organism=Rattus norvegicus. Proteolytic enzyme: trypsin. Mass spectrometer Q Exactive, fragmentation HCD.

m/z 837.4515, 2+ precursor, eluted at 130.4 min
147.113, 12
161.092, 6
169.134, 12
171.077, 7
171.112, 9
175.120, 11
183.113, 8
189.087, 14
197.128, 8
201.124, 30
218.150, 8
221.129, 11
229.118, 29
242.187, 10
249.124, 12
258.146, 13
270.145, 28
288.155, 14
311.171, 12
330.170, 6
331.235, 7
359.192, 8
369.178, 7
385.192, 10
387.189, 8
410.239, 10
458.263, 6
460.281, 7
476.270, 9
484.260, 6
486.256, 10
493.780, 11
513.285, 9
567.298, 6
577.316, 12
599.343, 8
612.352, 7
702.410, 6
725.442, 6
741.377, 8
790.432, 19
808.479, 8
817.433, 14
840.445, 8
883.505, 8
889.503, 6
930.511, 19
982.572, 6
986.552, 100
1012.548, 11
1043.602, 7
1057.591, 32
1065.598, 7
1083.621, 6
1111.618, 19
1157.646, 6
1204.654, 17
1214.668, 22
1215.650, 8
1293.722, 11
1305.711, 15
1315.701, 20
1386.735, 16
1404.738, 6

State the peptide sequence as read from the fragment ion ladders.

The neutral mass of the precursor (m/z 837.4515, 2+) is 1672.888 Da.

y series, read from the C-terminus, starting from water plus a proton (19.018):
y1 147.113: +128.095 = K
y2 218.150: +71.037 = A
y3 331.235: +113.085 = L/I
y4 460.281: +129.046 = E
y6 702.410: +242.129 = tentatively E + L/I, or K + N, order unknown
y7 817.433: +115.023 = D
y8 930.511: +113.078 = L/I
y9 1043.602: +113.091 = L/I
y10 1157.646: +114.044 = N
y11 1214.668: +57.022 = G
y12 1315.701: +101.033 = T
y13 1386.735: +71.034 = A
Subtracting the last y ion from MH+: 287.16 = tentatively M + R, order unknown

Start at 1.007 (a proton) and follow the b series from the N-terminus:
b2 189.087: +188.080 = tentatively G + M, or S + T, order unknown
b3 288.155: +99.068 = V
b4 359.192: +71.037 = A

These steps get as far as <188.080>VATGNLLD<242.129>ELAK, leaving the gaps open. Read L as L or I.

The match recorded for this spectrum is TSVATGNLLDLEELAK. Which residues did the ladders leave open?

The gap of 188.080 is TS, calculated 188.080.
The gap of 242.129 is LE, calculated 242.127.
Whole peptide: calculated 1672.888 Da, measured 1672.888.

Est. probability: 99%
Marked peaks: 147.11 = y1, 161.09 = a2, 171.08 = b2-H2O, 189.09 = b2, 201.12 = y2-NH3, 218.15 = y2, 258.15 = SVA internal, 270.15 = b3-H2O, 288.16 = b3, 331.24 = y3, 359.19 = b4, 460.28 = y4, 702.41 = y6, 817.43 = y7, 840.45 = b9-NH3, 930.51 = y8, 1043.60 = y9, 1157.65 = y10, 1214.67 = y11, 1315.70 = y12, 1386.74 = y13